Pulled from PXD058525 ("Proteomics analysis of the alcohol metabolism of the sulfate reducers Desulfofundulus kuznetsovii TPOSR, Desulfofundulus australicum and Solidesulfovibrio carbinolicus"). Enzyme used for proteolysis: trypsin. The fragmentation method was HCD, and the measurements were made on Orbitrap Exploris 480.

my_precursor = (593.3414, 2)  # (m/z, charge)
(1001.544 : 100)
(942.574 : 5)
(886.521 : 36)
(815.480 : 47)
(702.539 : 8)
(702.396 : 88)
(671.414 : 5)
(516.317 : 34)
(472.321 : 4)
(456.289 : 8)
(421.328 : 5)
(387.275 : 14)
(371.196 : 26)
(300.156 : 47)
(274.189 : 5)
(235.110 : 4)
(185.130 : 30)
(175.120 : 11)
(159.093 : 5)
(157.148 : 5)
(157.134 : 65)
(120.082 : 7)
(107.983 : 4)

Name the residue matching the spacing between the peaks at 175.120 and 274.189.
Measured gap 99.069 versus residue mass 99.068: a match to valine (V).

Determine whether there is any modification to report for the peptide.
No, nothing to report.

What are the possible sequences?
ALDALWELVR
Certainty: 99%

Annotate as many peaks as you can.
| m/z | ion |
|---|---|
| 1001.54 | y(8) |
| 702.40 | y(5) |
| 157.13 | a(2) |
| 300.16 | b(3) |
| 815.48 | y(6) |
| 886.52 | y(7) |
| 516.32 | y(4) |
| 185.13 | b(2) |
| 371.20 | b(4) |
| 387.28 | y(3) |
| 175.12 | y(1) |
| 274.19 | y(2) |
| 159.09 | immonium W |

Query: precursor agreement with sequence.
The calculated m/z comes out at 593.3350, for an error of +10.9 ppm.

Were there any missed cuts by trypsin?
None.